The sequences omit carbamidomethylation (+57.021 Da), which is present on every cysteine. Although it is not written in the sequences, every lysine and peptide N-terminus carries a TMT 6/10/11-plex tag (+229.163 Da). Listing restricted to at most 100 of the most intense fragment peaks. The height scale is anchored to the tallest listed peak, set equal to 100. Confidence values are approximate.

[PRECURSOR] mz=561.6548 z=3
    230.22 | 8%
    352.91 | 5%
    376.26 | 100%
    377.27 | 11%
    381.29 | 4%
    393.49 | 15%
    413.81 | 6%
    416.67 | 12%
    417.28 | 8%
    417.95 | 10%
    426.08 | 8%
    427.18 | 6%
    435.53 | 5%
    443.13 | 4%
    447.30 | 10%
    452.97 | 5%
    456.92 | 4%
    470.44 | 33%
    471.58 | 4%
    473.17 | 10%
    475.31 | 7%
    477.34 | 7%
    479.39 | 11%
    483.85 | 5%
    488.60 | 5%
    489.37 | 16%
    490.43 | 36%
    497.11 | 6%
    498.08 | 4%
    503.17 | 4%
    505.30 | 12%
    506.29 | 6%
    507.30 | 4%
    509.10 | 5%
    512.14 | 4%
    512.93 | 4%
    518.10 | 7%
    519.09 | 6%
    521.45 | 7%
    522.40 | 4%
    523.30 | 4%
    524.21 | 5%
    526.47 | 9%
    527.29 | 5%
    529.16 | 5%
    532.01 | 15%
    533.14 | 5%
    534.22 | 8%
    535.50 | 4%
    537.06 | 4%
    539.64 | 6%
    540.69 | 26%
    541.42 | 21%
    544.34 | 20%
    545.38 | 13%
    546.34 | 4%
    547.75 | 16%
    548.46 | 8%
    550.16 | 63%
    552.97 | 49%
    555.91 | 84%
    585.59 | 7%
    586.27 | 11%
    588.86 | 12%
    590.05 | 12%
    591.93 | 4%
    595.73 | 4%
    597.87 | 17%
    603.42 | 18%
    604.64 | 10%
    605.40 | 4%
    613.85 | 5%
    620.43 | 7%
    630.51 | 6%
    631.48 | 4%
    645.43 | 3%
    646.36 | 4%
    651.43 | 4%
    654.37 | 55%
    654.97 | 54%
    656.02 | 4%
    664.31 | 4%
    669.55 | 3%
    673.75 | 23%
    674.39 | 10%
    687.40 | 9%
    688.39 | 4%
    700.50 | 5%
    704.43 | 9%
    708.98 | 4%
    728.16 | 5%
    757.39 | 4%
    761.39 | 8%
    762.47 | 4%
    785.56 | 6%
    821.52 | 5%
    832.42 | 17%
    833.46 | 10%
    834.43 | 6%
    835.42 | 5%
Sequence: ETGLMAFTNLK
Probability: 99%
Theoretical neutral mass: 1681.9479 Da
Precursor error: -3.1 ppm
Share of listed intensity explained: 40%
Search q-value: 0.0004
Precursor neutral mass: 1681.943 Da
Ion assignments: 376.26 -> y1; 555.91 -> parent-H2O+++; 654.37 -> b10++; 490.43 -> b7++; 540.69 -> b8++; 603.42 -> y3; 597.87 -> b9++; 832.42 -> b6; 489.37 -> y2; 532.01 -> b8-H2O++; 416.67 -> b6++; 588.86 -> b9-H2O++; 377.27 -> y1 isotope; 833.46 -> b6 isotope; 704.43 -> y4; 687.40 -> y4-NH3; 761.39 -> b5; 630.51 -> b4; 688.39 -> y4-NH3 isotope; 762.47 -> b5 isotope

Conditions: The sample comes from Rattus norvegicus. The sample: strain: Han Wistar (RjHan:WI); time: 12 weeks on diet; diet: CDAA and CSAA animals mixed in one TMT plex. Cleavage enzyme: trypsin. Precursors were fragmented using CID; instrument: Orbitrap Fusion Lumos. Low-resolution MS/MS; allow 0.5 m/z on fragment masses.